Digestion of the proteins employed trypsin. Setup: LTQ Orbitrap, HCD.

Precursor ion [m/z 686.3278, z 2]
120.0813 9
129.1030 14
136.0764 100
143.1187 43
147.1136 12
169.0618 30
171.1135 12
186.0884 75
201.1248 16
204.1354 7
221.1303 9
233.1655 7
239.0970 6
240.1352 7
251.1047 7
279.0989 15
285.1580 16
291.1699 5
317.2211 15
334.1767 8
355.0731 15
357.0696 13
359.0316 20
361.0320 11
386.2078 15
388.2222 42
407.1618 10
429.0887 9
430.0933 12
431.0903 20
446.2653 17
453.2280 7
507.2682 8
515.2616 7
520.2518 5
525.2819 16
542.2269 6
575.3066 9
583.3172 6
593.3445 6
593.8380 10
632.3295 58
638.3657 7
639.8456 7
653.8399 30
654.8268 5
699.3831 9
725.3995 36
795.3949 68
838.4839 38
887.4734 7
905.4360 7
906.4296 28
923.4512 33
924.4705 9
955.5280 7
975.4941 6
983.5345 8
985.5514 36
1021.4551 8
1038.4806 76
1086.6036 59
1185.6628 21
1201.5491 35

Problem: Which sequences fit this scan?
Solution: {"GLYDQYGEEGLK": "99%"}

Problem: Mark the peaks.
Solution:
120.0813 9 ?
129.1030 14 y1-H2O+
136.0764 100 immonium Y
143.1187 43 a2+
147.1136 12 y1+
169.0618 30 ?
171.1135 12 b2+
186.0884 75 ?
201.1248 16 ?
204.1354 7 ?
221.1303 9 ?
233.1655 7 ?
239.0970 6 ?
240.1352 7 ?
251.1047 7 int. YD-CO
279.0989 15 int. YD
285.1580 16 ?
291.1699 5 ?
317.2211 15 y3+
334.1767 8 b3+
355.0731 15 ?
357.0696 13 ?
359.0316 20 ?
361.0320 11 ?
386.2078 15 ?
388.2222 42 ?
407.1618 10 int. YDQ
429.0887 9 ?
430.0933 12 ?
431.0903 20 ?
446.2653 17 y4+
453.2280 7 y8-H2O++
507.2682 8 ?
515.2616 7 ?
520.2518 5 ?
525.2819 16 ?
542.2269 6 ?
575.3066 9 y5+
583.3172 6 ?
593.3445 6 ?
593.8380 10 ?
632.3295 58 y6+
638.3657 7 ?
639.8456 7 ?
653.8399 30 ?
654.8268 5 ?
699.3831 9 ?
725.3995 36 ?
795.3949 68 y7+
838.4839 38 ?
887.4734 7 ?
905.4360 7 y8-H2O+
906.4296 28 y8-NH3+
923.4512 33 y8+
924.4705 9 ?
955.5280 7 ?
975.4941 6 ?
983.5345 8 ?
985.5514 36 ?
1021.4551 8 y9-NH3+
1038.4806 76 y9+
1086.6036 59 ?
1185.6628 21 ?
1201.5491 35 y10+

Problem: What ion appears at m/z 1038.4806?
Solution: Ion: y9+. m/z: 1038.4806. Corresponds to the last 9 residues (DQYGEEGLK), charge 1+.

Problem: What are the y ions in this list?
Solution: y1, y3, y4, y5, y6, y7, y8, y9 and y10.